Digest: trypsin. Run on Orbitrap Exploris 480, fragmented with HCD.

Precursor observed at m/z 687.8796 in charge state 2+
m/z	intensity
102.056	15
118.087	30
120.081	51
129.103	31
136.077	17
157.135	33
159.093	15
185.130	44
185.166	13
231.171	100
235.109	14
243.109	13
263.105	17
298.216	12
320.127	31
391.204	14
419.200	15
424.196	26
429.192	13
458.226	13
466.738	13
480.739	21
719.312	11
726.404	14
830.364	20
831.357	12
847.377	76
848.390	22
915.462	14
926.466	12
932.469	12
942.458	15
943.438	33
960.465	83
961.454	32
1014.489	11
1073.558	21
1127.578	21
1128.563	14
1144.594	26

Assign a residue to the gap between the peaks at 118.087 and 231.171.
The observed gap, 113.084, agrees with the residue mass of leucine or isoleucine (L/I), 113.084.

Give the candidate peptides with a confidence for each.
FN[Deamidated]GVWNQLLALV
Certainty: strong

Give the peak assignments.
118.087	y1
120.081	F immonium
157.135	internal LA-CO
159.093	W immonium
185.130	internal LA
231.171	y2
235.109	a2
243.109	internal NQ
263.105	b2
298.216	internal LLA
320.127	b3
391.204	a4
419.200	b4
429.192	internal WNQ
719.312	b6
830.364	b7-NH3
847.377	b7
932.469	a8
942.458	b8-H2O
943.438	b8-NH3
960.465	b8
1073.558	b9
1127.578	b10-NH3
1144.594	b10

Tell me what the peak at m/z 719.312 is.
The signal at m/z 719.312 corresponds to b6, namely the first 6 residues (FNGVWN), charge 1+.